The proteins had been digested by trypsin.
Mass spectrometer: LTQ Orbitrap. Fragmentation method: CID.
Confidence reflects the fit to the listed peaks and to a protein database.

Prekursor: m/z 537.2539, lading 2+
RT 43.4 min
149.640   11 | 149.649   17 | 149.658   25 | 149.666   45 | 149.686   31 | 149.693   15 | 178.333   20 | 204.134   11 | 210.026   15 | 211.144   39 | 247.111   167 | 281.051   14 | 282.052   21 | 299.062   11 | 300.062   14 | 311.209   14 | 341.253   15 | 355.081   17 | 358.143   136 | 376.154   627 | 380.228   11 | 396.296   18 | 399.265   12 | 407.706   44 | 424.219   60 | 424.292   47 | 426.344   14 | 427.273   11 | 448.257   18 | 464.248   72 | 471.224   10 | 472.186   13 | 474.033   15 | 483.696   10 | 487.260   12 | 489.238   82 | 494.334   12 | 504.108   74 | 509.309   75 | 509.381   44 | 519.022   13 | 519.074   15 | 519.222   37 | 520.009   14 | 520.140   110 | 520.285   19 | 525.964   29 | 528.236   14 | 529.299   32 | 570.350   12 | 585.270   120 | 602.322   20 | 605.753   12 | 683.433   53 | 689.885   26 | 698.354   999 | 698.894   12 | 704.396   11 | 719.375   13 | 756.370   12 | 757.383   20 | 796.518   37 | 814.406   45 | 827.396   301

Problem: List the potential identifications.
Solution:
  C(cam)DPVILEPM | 0.95

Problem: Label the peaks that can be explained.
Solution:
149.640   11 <?> | 149.649   17 <?> | 149.658   25 <?> | 149.666   45 <?> | 149.686   31 <?> | 149.693   15 <?> | 178.333   20 <?> | 204.134   11 <?> | 210.026   15 <?> | 211.144   39 <?> | 247.111   167 <y2> | 281.051   14 <?> | 282.052   21 <?> | 299.062   11 <?> | 300.062   14 <?> | 311.209   14 <?> | 341.253   15 <?> | 355.081   17 <?> | 358.143   136 <y3-H2O> | 376.154   627 <y3> | 380.228   11 <?> | 396.296   18 <?> | 399.265   12 <?> | 407.706   44 <?> | 424.219   60 <?> | 424.292   47 <?> | 426.344   14 <?> | 427.273   11 <?> | 448.257   18 <?> | 464.248   72 <?> | 471.224   10 <y4-H2O> | 472.186   13 <b4> | 474.033   15 <?> | 483.696   10 <?> | 487.260   12 <?> | 489.238   82 <y4> | 494.334   12 <?> | 504.108   74 <?> | 509.309   75 <?> | 509.381   44 <?> | 519.022   13 <?> | 519.074   15 <?> | 519.222   37 <?> | 520.009   14 <?> | 520.140   110 <?> | 520.285   19 <?> | 525.964   29 <?> | 528.236   14 <?> | 529.299   32 <?> | 570.350   12 <?> | 585.270   120 <b5> | 602.322   20 <y5> | 605.753   12 <?> | 683.433   53 <?> | 689.885   26 <?> | 698.354   999 <b6> | 698.894   12 <?> | 704.396   11 <?> | 719.375   13 <?> | 756.370   12 <?> | 757.383   20 <?> | 796.518   37 <?> | 814.406   45 <?> | 827.396   301 <b7>

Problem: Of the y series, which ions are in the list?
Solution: y2, y3, y4 and y5.

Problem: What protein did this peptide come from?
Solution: Elongation factor G (fusA, P68790), residues 596 to 604 (not unique: other genes encoding it, 1).

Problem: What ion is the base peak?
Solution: m/z: 698.354 | Ion: b6 | Description: the first 6 residues (CDPVIL), charge 1+

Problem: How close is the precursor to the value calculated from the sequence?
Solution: The theoretical value, m/z 537.2539, yields a relative error of -0.1 ppm.